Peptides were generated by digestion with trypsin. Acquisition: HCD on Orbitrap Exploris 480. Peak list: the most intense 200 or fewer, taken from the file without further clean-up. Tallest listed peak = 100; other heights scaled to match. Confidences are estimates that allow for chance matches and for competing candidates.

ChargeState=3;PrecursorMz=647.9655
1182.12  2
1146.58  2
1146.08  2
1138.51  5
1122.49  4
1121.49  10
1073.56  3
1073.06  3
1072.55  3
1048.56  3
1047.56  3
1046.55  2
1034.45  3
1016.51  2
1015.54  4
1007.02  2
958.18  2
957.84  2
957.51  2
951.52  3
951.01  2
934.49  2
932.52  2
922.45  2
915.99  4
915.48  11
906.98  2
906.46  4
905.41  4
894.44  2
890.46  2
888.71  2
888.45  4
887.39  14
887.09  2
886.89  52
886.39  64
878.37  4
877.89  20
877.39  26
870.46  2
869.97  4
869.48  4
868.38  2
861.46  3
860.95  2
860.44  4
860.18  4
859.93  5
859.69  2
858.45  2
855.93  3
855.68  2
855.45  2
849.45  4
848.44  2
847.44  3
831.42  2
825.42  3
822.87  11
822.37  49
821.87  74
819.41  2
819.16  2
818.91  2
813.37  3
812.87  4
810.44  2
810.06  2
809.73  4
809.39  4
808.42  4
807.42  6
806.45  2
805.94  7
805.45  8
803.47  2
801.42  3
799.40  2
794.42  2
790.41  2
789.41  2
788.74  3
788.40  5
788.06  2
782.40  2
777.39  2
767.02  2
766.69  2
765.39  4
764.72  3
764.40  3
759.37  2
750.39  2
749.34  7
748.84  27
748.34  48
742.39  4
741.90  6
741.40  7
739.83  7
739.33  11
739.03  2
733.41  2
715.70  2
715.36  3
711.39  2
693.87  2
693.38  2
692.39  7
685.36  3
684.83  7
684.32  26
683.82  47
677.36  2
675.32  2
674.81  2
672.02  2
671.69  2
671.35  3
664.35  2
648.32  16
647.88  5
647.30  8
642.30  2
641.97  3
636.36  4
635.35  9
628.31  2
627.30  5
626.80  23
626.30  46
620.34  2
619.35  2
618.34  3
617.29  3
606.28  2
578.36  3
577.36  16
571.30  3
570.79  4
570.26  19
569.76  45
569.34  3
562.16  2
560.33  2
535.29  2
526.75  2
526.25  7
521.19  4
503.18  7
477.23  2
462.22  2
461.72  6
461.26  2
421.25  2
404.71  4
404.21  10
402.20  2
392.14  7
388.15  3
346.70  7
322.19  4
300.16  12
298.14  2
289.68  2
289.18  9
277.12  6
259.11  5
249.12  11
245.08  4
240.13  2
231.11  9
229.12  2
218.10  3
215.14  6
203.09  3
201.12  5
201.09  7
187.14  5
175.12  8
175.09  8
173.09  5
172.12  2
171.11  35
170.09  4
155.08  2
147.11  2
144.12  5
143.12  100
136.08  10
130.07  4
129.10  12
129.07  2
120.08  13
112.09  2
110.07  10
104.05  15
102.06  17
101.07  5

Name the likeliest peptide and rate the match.
#1 GIEFEDISEDDDVRFR, very high, 99%

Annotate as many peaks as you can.
m/z 102.06: immonium E
m/z 112.09: immonium R-NH3
m/z 120.08: immonium F
m/z 143.12: a(2)
m/z 144.12: a(2) M+1
m/z 171.11: b(2)
m/z 172.12: b(2) M+1
m/z 175.12: y(1)
m/z 201.12: int. IS
m/z 229.12: int. DI
m/z 245.08: int. ED
m/z 249.12: int. EF-CO
m/z 259.11: int. EF-H2O
m/z 277.12: int. EF
m/z 289.18: y(4)^2
m/z 289.68: y(4)^2 M+1
m/z 300.16: b(3)
m/z 322.19: y(2)
m/z 346.70: y(5)^2
m/z 392.14: int. FED
m/z 404.21: y(6)^2
m/z 404.71: y(6)^2 M+1
m/z 461.26: y(3)-NH3
m/z 461.72: y(7)^2
m/z 462.22: y(7)^2 M+1
m/z 521.19: int. EFED
m/z 526.25: y(8)^2
m/z 526.75: y(8)^2 M+1
m/z 560.33: y(4)-NH3
m/z 569.76: y(9)^2
m/z 570.26: y(9)^2 M+1
m/z 577.36: y(4)
m/z 578.36: y(4) M+1
m/z 617.29: y(10)-H2O^2
m/z 626.30: y(10)^2
m/z 626.80: y(10)^2 M+1
m/z 627.30: y(10)^2 M+2
m/z 641.97: precursor-H2O^3
m/z 642.30: precursor-H2O^3 M+1
m/z 674.81: y(11)-H2O^2
m/z 683.82: y(11)^2
m/z 684.32: y(11)^2 M+1
m/z 692.39: y(5)
m/z 739.33: y(12)-H2O^2
m/z 739.83: y(12)-H2O^2 M+1
m/z 748.34: y(12)^2
m/z 748.84: y(12)^2 M+1
m/z 749.34: y(12)^2 M+2
m/z 807.42: y(6)
m/z 808.42: y(6) M+1
m/z 812.87: y(13)-H2O^2
m/z 813.37: y(13)-H2O^2 M+1
m/z 821.87: y(13)^2
m/z 822.37: y(13)^2 M+1
m/z 822.87: y(13)^2 M+2
m/z 877.39: y(14)-H2O^2
m/z 877.89: y(14)-H2O^2 M+1
m/z 886.39: y(14)^2
m/z 886.89: y(14)^2 M+1
m/z 887.39: y(14)^2 M+2
m/z 905.41: y(7)-NH3
m/z 922.45: y(7)
m/z 1034.45: y(8)-NH3
m/z 1121.49: y(9)-NH3
m/z 1122.49: y(9)-NH3 M+1
m/z 1138.51: y(9)

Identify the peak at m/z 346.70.
Assignment for m/z 346.70: y(5)^2, i.e. the last 5 residues (DVRFR), charge 2+.

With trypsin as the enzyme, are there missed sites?
1 missed: after R14.